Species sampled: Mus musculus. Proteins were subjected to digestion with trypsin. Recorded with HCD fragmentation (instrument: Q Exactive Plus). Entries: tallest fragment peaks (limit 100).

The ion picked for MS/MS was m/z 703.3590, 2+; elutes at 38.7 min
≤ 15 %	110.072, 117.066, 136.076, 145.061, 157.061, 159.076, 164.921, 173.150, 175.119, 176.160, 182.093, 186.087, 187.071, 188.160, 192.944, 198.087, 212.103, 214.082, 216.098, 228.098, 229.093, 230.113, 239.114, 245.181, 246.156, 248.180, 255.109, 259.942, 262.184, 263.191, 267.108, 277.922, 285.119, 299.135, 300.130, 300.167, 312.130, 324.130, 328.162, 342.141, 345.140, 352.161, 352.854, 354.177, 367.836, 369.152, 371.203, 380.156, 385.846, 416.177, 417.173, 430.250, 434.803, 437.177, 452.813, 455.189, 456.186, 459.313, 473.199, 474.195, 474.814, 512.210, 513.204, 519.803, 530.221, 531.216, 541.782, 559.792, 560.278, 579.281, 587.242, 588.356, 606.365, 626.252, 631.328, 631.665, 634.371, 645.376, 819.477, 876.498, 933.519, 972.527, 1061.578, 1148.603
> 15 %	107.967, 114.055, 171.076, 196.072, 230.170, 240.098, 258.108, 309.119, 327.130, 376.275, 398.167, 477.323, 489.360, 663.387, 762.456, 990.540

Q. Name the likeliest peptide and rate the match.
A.
1. [Acetyl]-AGSSAGGGGVGETK[TMT6plex] (99%)

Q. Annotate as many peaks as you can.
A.
mz,ion
114.055,b1
117.066,int. GS-CO
145.061,int. GS
159.076,int. SA
171.076,b2
186.087,int. AGG
187.071,int. GE
198.087,int. SAG-H2O
216.098,int. SAG
229.093,int. GGGG
230.113,a3
230.170,intact tag
240.098,b3-H2O
258.108,b3
327.130,b4-H2O
345.140,b4
376.275,y1
398.167,b5-H2O
416.177,b5
455.189,b6-H2O
459.313,y2-H2O
473.199,b6
477.323,y2
512.210,b7-H2O
530.221,b7
587.242,b8
588.356,y3-H2O
606.365,y3
626.252,b9-H2O
645.376,y4-H2O
663.387,y4
762.456,y5
819.477,y6
876.498,y7
933.519,y8
972.527,y9-H2O
990.540,y9
1061.578,y10
1148.603,y11